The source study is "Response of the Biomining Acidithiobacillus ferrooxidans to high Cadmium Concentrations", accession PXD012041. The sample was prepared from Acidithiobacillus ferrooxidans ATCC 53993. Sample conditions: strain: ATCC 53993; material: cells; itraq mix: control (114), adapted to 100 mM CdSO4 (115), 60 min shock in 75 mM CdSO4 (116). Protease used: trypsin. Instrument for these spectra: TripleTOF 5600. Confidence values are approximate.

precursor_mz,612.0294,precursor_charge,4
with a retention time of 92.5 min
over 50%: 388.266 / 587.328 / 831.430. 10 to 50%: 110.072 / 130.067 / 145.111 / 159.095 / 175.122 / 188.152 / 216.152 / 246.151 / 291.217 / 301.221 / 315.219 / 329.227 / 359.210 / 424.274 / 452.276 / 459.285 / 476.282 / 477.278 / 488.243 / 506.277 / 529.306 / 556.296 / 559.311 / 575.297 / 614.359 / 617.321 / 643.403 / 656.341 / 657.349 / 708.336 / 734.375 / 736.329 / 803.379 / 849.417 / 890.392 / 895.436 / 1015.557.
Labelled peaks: H immonium (110.072); whole tag (145.111); W immonium (159.095); y1 (175.122); a1 (188.152); b1 (216.152); b2 (315.219); y3 (359.210); a3 (424.274); b3 (452.276); y4 (488.243); y6 (803.379); y7 (890.392)
Putative peptide: (itraq4)-AVHVETDSDDGWVSWEESPR (fairly confident)
PTMs: an iTRAQ 4-plex tag on the N-terminus; Molecular formula: C103[13C]3H153N28[15N]O38; Calculated monoisotopic mass: 2444.1002 Da; Mass error: -4.8 ppm; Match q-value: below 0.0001; Protein: Transaldolase (tal, A0A2W1K779); Location: 92-111; Organism: Acidithiobacillus ferrooxidans; Precursor neutral mass: 2444.088 Da